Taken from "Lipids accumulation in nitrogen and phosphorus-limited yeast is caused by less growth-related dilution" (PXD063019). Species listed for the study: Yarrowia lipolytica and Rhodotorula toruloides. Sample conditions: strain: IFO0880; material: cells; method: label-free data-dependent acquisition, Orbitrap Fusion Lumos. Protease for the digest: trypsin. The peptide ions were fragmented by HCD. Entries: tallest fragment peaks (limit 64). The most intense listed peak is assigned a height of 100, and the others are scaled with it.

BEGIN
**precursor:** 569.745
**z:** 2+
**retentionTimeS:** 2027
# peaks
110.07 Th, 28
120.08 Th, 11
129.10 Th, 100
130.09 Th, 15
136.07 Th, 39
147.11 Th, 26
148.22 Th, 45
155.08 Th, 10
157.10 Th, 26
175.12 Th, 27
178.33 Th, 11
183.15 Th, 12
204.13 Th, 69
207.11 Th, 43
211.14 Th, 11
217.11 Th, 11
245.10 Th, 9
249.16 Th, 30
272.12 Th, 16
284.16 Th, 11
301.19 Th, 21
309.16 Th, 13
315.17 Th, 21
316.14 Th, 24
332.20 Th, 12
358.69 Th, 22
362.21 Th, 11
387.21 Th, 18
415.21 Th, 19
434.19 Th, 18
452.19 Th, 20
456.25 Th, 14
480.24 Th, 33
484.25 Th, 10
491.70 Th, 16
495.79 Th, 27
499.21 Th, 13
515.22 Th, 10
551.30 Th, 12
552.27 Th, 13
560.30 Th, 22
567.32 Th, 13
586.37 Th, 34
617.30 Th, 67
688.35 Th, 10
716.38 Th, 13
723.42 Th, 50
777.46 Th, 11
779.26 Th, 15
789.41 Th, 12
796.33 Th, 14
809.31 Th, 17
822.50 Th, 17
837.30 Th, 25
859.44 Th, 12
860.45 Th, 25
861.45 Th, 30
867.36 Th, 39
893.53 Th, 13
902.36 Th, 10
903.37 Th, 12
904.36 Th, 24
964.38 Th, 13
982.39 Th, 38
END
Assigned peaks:
* 147.11 = y1
* 204.13 = y2
* 480.24 = y4
* 617.30 = y5
* 309.16 = y5++
* 716.38 = y6
* 358.69 = y6++
* 867.36 = y7
* 434.19 = y7++
* 982.39 = y8
* 491.70 = y8++
* 157.10 = b2
* 272.12 = b3
* 130.09 = y1-NH3
* 315.17 = y3-H2O
* 964.38 = y8-H2O
* 129.10 = a2
* 110.07 = H immonium
* 120.08 = F immonium
Rank 1: GVDC(+47.98)VHFEGK
Confidence: fairly high
Mods: trioxidation on C4 | Elemental formula: C47H71N13O18S | Calculated monoisotopic mass: 1137.4761 Da | Cleavages seen: 7 of 9 | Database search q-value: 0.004 | Measured neutral mass: 1137.475 Da | Stretches of unproven order: G1-V2, F7-E8